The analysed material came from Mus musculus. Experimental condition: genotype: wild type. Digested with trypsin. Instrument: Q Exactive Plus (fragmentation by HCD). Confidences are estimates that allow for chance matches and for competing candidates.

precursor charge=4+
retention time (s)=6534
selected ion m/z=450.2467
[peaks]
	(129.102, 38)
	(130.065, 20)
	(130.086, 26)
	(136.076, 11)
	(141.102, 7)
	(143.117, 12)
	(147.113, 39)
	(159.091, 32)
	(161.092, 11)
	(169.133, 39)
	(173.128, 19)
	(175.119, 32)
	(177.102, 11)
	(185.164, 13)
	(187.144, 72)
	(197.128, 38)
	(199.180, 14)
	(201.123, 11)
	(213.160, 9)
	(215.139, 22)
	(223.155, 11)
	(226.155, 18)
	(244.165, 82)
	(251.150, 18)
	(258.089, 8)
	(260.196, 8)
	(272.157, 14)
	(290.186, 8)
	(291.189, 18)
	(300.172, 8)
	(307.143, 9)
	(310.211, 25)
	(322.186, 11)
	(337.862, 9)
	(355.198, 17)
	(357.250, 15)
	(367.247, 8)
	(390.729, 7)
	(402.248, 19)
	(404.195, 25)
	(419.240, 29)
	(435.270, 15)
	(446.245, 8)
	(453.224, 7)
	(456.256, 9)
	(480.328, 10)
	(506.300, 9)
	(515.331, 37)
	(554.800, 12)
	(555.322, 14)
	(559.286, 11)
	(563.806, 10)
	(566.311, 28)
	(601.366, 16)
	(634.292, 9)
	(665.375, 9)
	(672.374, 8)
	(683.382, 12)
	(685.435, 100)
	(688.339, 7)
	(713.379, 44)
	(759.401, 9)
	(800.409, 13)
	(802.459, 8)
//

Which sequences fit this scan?
PVLIHLDNHSLWEPK (near certain, 99%)

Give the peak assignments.
147.113 is y1; 244.165 is y2; 559.286 is y4; 672.374 is y5; 759.401 is y6; 688.339 is y11^2; 197.128 is b2; 310.211 is b3; 563.806 is b10^2; 713.379 is b12^2; 129.102 is y1-H2O; 130.086 is y1-NH3; 226.155 is y2-H2O; 355.198 is y3-H2O; 554.800 is b10-H2O^2; 169.133 is a2; 159.091 is Imm-W